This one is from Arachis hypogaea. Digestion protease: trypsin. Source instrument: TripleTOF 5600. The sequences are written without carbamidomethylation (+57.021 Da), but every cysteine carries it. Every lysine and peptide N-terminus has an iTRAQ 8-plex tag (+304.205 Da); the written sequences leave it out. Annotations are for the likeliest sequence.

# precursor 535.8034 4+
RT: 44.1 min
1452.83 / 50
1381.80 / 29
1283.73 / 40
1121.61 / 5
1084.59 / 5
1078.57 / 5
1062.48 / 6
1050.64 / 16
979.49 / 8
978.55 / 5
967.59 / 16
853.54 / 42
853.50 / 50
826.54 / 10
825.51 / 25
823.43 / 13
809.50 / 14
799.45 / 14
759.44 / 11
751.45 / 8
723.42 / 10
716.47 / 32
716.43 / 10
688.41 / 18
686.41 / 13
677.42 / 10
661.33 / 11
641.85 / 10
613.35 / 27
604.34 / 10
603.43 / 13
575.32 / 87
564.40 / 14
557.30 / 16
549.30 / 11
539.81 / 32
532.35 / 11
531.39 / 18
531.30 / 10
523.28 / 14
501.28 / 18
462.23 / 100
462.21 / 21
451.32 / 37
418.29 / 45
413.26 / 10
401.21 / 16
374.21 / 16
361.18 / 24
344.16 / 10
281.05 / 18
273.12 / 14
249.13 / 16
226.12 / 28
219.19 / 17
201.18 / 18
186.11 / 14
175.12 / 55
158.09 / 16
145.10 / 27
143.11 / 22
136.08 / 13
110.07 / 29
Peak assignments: 175.12 (y1), 361.18 (y3), 462.23 (y4), 575.32 (y5), 688.41 (y6), 759.44 (y7), 418.29 (b1), 531.39 (b2), 716.47 (b4), 539.81 (b7^2+), 613.35 (b8^2+), 641.85 (b9^2+), 1381.80 (b10), 1452.83 (b11), 158.09 (y1-NH3), 273.12 (y2-NH3), 344.16 (y3-NH3), 557.30 (y5-H2O), 523.28 (y10-NH3^2+), 604.34 (b8-H2O^2+), 531.30 (precursor-H2O^4+), 226.12 (internal PQ), 110.07 (Imm-H)
Candidates:
1. LLANHPQFGVALLTADR (prob. 99%)
Modified residues: only the fixed ones | Elemental formula: C90[13C]7H158N27[15N]O26 | Theoretical neutral mass: 2139.2107 Da | Mass error: -12.2 ppm | Matched intensity: 51% | Bond coverage: 12 of 16 | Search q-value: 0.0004 | Observed mass: 2139.184 Da | Order not fixed by the main ion series: A3-N4, H5-Q7, A15-D16